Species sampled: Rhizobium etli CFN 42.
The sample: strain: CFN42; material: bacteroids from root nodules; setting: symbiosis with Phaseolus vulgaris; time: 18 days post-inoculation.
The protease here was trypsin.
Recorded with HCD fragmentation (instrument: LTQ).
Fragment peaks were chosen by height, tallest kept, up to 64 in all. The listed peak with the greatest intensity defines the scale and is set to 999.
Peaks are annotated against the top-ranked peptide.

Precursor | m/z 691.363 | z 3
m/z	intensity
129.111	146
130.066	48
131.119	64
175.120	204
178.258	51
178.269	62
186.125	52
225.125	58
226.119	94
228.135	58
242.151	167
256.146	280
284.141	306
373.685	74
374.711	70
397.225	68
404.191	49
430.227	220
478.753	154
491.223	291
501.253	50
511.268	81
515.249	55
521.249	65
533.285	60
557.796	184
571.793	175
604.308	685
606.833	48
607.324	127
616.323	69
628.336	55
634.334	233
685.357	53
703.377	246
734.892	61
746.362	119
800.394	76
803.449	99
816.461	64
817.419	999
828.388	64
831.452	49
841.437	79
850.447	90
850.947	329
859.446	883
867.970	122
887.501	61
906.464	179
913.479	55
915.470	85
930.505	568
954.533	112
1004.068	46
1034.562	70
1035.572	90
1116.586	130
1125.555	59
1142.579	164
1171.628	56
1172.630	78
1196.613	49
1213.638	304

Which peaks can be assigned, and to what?
y1 +R (175.120) | y3 +ND (404.191) | y4 +S (491.223) | y5 +I (604.308) | y6 +V (703.377) | y7 +N (817.419) | y8 +I (930.505) | y9 +W (1116.586) | y10 +P (1213.638) | y10++ (607.324) | b6 (533.285) | b7 +T (634.334) | b9 +PQ (859.446) | b9++ (430.227) | b10++ +P (478.753) | b11 +W (1142.579) | b11++ (571.793) | b12++ +I (628.336) | b13++ +N (685.357) | b14++ +V (734.892) | y7-NH3 (800.394) | y8-NH3 (913.479) | y10-NH3 (1196.613) | b7-H2O (616.323) | b9-H2O (841.437) | b11-NH3 (1125.555) | a9 (831.452) | int. PQ (226.119) | int. IN (228.135) | int. PW-CO (256.146) | int. PW (284.141) | int. PWI (397.225) | int. PWIN (511.268) | int. PGGHAT (521.249)

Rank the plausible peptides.
LPGGHATPQPWINVISNDR 0.99
Probable co-eluting peptide: LQEPSSGSIHFAGVEVSGLR, charge 3, m/z 690.69; its peaks: b2 (242.151) | y8 (816.461) | y9 (887.501) | y10 (1034.562) | y11 (1171.628)